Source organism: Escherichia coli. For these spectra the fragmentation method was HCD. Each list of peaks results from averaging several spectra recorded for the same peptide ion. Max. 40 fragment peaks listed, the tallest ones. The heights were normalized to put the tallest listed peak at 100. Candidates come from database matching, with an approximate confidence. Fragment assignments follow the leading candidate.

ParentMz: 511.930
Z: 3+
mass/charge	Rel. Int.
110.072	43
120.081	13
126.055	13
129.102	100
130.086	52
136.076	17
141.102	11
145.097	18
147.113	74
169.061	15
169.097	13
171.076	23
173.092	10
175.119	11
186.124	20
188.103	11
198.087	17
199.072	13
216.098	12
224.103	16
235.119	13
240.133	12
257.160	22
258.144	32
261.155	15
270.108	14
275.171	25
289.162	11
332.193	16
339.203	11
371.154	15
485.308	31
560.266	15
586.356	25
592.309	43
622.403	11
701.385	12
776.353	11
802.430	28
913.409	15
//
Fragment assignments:
m/z 147.113: y1
m/z 275.171: y2
m/z 485.308: y4
m/z 586.356: y5
m/z 701.385: y6
m/z 802.430: y7
m/z 216.098: b2
m/z 129.102: y1-H2O
m/z 130.086: y1-NH3
m/z 257.160: y2-H2O
m/z 258.144: y2-NH3
m/z 198.087: b2-H2O
m/z 199.072: b2-NH3
m/z 270.108: b3-NH3
m/z 371.154: b4-NH3
m/z 188.103: a2
m/z 145.097: int. AT-CO
m/z 173.092: int. AT
m/z 339.203: int. PIQ
Likeliest peptide: QSATGTK[Carboxymethyl]TDTPIQK - confident, 99%
PTMs: carboxymethylation on K7
Calculated mass: 1532.7682 Da
Intensity explained: 59%
Backbone bonds with an ion: 7 of 13
Protein match: Ferrichrome outer membrane transporter/phage receptor (fhuA, P06971)
Residues: 65-78
Taxon: Escherichia coli